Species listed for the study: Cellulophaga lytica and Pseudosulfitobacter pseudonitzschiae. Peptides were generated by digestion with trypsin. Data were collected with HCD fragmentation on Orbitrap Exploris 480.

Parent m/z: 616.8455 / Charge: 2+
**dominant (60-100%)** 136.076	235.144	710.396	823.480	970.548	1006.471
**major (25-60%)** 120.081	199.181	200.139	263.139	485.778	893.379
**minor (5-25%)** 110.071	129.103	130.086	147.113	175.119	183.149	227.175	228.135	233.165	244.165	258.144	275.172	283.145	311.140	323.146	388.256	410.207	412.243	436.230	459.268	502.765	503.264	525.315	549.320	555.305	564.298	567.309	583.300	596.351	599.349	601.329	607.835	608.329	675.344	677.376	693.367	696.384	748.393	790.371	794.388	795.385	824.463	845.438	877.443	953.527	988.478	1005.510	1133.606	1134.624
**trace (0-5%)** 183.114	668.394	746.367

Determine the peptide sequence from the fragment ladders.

Taking the precursor at m/z 616.8455 with its charge of 2+, we get a neutral mass of 1231.676 Da.

y-ion series, C-terminus onward, starting at 19.018 (water plus a proton):
y1 147.113: +128.095 = K
y2 275.172: +128.059 = Q
y3 388.256: +113.084 = L/I
y4 525.315: +137.059 = H
y5 596.351: +71.036 = A
y6 710.396: +114.045 = N
y7 823.480: +113.084 = L/I
y8 970.548: +147.068 = F
y9 1133.606: +163.058 = Y
From the last y ion up to MH+: 99.08 = V

In the b series, reading runs from the N-terminus and begins at a proton (1.007):
b2 263.139: +262.132 = a gap that fits V + Y (order open)
b3 410.207: +147.068 = F
b 845.438: +435.231 = a stretch of undetermined residues
Going from the last b ion to the whole peptide (MH+ minus water): 369.24 = a stretch of undetermined residues

Peptide match VYFINAHLQK; calc. mass 1231.671 Da. The masses do not tell L from I, so that choice is not read from the ladders.

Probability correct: 99%
Ion assignments: Imm-H 110.071, Imm-F 120.081, y_1-18 129.103, y_1-17 130.086, Imm-Y 136.076, y_1 147.113, int IN-28 200.139, int IN 228.135, a_2 235.144, y_2-17 258.144, b_2 263.139, y_2 275.172, int YF-28 283.145, int YF 311.140, int NAH 323.146, y_3 388.256, b_3 410.207, y_7^2+ 412.243, int INAH 436.230, y_8^2+ 485.778, y_4 525.315, y_9^2+ 567.309, y_5 596.351, p-18^2+ 607.835, p-17^2+ 608.329, y_6-17 693.367, y_6 710.396, y_7 823.480, b_7 845.438, y_8-17 953.527, y_8 970.548, y_9 1133.606